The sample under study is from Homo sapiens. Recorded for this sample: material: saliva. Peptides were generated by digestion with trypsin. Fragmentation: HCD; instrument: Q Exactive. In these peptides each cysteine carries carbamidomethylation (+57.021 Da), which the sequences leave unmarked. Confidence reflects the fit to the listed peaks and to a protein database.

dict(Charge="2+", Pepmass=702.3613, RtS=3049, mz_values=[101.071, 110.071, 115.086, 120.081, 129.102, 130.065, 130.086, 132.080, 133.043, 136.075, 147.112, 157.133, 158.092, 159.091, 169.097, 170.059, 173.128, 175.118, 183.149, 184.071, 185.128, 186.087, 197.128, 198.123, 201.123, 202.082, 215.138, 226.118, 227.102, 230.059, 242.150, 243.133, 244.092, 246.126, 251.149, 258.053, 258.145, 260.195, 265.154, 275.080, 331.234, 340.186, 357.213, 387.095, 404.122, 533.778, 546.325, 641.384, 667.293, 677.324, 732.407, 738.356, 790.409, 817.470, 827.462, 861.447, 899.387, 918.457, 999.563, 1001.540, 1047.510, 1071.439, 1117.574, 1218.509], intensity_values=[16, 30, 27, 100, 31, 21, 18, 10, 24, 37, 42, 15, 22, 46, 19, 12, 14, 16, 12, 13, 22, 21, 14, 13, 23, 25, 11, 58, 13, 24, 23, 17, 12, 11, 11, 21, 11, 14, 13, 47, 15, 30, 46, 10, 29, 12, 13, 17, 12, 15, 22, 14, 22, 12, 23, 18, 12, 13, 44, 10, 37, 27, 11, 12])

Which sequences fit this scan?
1) APLEHELAGEPQL, confident, 99%

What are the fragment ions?
357.213 y(3), 169.097 b(2), 677.324 b(6), 790.409 b(7), 861.447 b(8), 1047.510 b(10), 242.150 y(2)-18, 243.133 y(2)-17, 340.186 y(3)-17, 101.071 immonium Q, 110.071 immonium H

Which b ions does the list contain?
b2, b6, b7, b8 and b10.

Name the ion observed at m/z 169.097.
At m/z 169.097 the ion is b(2), which denotes the first 2 residues (AP), charge 1+.

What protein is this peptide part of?
Chloride intracellular channel protein 3 (CLIC3, O95833), residues 144 to 156.

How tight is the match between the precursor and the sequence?
With a calculated m/z of 702.3619, the error comes to -0.9 ppm.